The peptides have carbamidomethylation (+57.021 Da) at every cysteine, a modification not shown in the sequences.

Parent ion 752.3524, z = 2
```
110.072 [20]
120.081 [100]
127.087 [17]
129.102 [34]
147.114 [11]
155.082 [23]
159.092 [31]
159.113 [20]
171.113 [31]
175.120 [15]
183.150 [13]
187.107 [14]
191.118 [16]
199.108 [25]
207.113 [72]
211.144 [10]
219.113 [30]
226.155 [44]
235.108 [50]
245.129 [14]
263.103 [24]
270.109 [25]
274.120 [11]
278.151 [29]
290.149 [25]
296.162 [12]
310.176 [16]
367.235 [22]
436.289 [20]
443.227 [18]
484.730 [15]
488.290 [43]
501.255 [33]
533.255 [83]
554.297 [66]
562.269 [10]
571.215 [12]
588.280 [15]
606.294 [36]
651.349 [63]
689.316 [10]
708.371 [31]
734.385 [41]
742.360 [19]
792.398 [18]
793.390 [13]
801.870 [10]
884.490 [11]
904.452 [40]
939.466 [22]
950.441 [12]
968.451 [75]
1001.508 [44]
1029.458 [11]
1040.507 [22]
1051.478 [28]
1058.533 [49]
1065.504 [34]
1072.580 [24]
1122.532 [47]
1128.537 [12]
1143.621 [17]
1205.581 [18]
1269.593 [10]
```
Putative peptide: SFFGPPESFM(ox)VSR, probability 0.99
Modified residues: oxidation on M10
Theoretical neutral mass: 1502.6864 Da
Mass error: +2.6 ppm
Share of listed intensity explained: 39%
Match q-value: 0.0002
From protein: Gylcosyl hydrolase 115 C-terminal domain-containing protein (SMACR_06373, A0A8S8ZMS3)
Species: Sordaria macrospora
Identified fragments:
120.08,imm. F
175.12,y1
207.11,a2
235.11,b2
484.73,y8^2
501.26,y9-CH4SO^2
533.26,y9^2
742.36,y6
904.45,y8-CH4SO
950.44,y8-H2O
968.45,y8
1001.51,y9-CH4SO
1058.53,y10-CH4SO
1065.50,y9
1122.53,y10
1269.59,y11

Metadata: Source organism: Sordaria macrospora. Conditions of this sample: strain: R19027 (wild type); genotype: wild type; genome: PRJNA391581; material: mycelium; time: 7 days; medium: BMM liquid medium; method: trypsin digestion, pH 8. The proteins were cleaved with trypsin.